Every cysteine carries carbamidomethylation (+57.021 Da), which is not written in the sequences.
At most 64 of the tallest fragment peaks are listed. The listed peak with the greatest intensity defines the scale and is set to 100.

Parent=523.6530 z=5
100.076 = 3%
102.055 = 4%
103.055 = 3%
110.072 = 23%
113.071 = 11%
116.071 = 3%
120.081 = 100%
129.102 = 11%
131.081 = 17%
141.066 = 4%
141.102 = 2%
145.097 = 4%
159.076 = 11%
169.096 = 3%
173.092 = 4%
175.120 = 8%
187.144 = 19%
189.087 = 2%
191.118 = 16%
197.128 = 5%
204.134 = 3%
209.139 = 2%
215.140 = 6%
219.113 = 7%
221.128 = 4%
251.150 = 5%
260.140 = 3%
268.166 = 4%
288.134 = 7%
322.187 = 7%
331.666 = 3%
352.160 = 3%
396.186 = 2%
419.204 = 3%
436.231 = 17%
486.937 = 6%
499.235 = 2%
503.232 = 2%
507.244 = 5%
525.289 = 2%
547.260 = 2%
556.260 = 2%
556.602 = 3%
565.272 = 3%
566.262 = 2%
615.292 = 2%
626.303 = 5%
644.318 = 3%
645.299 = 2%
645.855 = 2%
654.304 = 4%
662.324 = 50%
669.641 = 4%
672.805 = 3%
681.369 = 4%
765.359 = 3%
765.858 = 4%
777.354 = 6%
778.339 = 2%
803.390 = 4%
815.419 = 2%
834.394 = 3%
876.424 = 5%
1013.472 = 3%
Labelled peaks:
- 175.120: y1 +R
- 322.187: y2 +F
- 436.231: y3 +N
- 565.272: y4 +E
- 662.324: y5 +P
- 331.666: y5^2+
- 777.354: y6 +D
- 876.424: y7 +V
- 1013.472: y8 +H
- 507.244: y8^2+
- 765.359: y12^2+
- 556.260: y13^3+ +H
- 419.204: y3-17
- 547.260: y4-18
- 644.318: y5-18
- 645.299: y5-17
- 116.071: a1
- 251.150: int LH
- 352.160: int HVD
- 102.055: imm E
- 110.072: imm H
- 120.081: imm F
- 765.858: y12^2+ iso1
Leading candidate: [+42.0106]-TFSQLSELHCDKLHVDPENFR
Est. probability: 0.99
Runners-up: none in contention
Mods: acetylation on the N-terminus; Elemental formula: C114H172N32O37S; Calculated monoisotopic mass: 2613.2282 Da; Matched intensity: 57%; Bond coverage: 10 of 20; From protein: Hemoglobin subunit delta (HBD, P02042); Position in protein: 85-105; Taxon: Homo sapiens

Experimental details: In terms of species, the sample is from Homo sapiens. Recorded for this sample: material: breast tissue section, tumor-distant; clinical group: breast adenocarcinoma; method: label-free LC-MS/MS, Q Exactive. Fragmentation mode: HCD.